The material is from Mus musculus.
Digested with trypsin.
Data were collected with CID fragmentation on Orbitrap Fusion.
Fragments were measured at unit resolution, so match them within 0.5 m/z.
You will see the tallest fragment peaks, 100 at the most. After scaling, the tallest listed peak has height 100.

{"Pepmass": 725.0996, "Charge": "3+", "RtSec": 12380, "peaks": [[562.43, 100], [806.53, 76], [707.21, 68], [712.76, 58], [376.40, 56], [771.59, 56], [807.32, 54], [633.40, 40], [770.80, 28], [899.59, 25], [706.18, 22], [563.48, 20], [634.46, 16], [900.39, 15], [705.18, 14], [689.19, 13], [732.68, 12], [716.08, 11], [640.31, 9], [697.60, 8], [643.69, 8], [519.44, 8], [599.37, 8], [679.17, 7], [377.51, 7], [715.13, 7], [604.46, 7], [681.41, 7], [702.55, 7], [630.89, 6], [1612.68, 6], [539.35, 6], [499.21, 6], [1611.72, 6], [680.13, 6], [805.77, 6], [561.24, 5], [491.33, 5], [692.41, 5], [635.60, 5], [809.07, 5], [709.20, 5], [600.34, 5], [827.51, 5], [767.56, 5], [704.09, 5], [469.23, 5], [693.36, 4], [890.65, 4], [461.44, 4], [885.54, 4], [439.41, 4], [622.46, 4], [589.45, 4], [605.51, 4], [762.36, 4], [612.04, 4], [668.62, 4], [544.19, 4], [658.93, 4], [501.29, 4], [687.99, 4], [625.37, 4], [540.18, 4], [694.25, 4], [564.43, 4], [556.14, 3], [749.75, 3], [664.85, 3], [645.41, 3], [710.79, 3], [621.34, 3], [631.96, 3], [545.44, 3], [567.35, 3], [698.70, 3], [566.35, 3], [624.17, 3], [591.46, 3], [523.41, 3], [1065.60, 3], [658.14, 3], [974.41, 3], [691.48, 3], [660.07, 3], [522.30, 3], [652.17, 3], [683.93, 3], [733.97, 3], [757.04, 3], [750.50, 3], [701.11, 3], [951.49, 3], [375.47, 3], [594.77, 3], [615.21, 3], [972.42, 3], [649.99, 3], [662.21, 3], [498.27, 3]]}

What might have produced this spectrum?
#1 LLIVSNPVDILTYVAWK[+229.1629] [high]

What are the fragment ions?
376.40 (y1+), 562.43 (y2+), 633.40 (y3+), 732.68 (y4+), 612.04 (y8++), 767.56 (y11++), 439.41 (b4+), 951.49 (b9+), 770.80 (b14++), 806.53 (b15++), 899.59 (b16++), 622.46 (b6-H2O+), 712.76 (b13-H2O++), 640.31 (b6+ or b12++), 377.51 (y1+ iso1), 563.48 (y2+ iso1), 634.46 (y3+ iso1)

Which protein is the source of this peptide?
L-lactate dehydrogenase A chain (Ldha, P06151), residues 133 to 149.